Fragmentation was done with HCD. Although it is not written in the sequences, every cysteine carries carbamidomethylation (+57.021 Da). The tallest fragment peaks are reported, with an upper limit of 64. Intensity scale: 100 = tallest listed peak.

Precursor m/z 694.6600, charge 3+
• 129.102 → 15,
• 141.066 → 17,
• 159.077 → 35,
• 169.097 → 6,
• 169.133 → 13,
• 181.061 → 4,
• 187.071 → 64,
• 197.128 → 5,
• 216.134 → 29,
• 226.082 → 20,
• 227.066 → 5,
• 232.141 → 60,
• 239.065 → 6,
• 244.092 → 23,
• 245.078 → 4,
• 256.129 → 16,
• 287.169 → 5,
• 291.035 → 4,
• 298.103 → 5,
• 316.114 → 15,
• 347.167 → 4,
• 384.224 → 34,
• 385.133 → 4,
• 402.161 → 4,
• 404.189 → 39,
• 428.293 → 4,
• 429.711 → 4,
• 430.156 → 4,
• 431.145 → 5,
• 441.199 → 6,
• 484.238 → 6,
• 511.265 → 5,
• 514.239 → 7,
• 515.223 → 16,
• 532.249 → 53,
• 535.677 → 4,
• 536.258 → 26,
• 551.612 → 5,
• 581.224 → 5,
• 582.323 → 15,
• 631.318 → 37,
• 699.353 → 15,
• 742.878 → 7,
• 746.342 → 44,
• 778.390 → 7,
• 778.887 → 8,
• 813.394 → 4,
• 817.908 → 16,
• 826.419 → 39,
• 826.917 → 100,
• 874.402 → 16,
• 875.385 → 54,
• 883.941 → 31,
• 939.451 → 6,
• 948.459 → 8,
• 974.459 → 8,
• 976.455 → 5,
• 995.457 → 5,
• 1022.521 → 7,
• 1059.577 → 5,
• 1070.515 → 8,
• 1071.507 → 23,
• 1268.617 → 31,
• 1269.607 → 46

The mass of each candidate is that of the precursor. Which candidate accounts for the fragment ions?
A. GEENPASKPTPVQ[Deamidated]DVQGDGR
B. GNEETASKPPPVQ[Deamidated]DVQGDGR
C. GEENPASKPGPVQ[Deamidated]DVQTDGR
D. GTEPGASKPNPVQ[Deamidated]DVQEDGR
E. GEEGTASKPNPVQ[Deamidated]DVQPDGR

GEENPASKPTPVQ[Deamidated]DVQGDGR, option A.

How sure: confident
Annotation: 159.077 [a2], 169.097 [int. PA], 169.133 [int. PV-CO], 187.071 [b2], 197.128 [int. PV], 216.134 [int. SK], 226.082 [int. EN-H2O], 232.141 [y2], 244.092 [int. EN], 245.078 [int. Q[Deamidated]D], 256.129 [int. PAS], 298.103 [b3-H2O], 316.114 [b3], 347.167 [y3], 384.224 [int. PASK], 402.161 [a4], 404.189 [y4], 430.156 [b4], 441.199 [int. PVQ[Deamidated]D], 514.239 [y5-H2O], 515.223 [y5-NH3], 532.249 [y5], 536.258 [y10++], 581.224 [b6-NH3], 582.323 [int. PASKPT], 631.318 [y6], 699.353 [y13++], 742.878 [y14++], 746.342 [y7], 778.390 [y15++], 778.887 [y15++ iso1], 817.908 [y16-H2O++], 826.917 [y16++], 875.385 [y8], 883.941 [y17++], 939.451 [y18-H2O++], 948.459 [y18++], 974.459 [y9], 1071.507 [y10], 1269.607 [y12]